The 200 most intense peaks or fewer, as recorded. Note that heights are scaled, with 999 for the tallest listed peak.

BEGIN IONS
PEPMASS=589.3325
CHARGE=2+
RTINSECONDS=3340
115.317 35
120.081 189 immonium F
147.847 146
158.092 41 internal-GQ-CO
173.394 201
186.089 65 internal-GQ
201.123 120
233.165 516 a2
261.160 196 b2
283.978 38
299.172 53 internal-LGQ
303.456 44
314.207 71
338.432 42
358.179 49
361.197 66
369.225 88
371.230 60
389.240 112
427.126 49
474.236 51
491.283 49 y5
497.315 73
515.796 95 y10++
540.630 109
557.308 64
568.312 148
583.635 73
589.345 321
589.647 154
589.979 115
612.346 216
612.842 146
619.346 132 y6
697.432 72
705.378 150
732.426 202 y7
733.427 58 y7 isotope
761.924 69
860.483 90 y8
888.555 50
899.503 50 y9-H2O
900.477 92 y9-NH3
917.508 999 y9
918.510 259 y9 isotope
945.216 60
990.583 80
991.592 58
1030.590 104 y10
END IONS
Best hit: FLGQLQSSGIK - very high
Mods: none
Calculated mass: 1176.6503 Da
Precursor mass error: +0.1 ppm
Explained intensity: 50%
Bond coverage: 6 of 10
From protein: Leucine-specific-binding protein (livK, A0A0D8FQH3)
Residues: 256-266
Termini: one end was not made by the enzyme

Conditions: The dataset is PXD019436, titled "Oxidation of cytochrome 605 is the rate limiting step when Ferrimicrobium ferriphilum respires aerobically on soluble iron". Origin (species): Ferrimicrobium acidiphilum DSM 19497. The sample: run type: fraction series; strain: DSM 19497; material: cells; fraction: basic reverse phase fraction 01. Cleavage enzyme: trypsin. The instrument in this experiment was Orbitrap Fusion; ions were fragmented by HCD.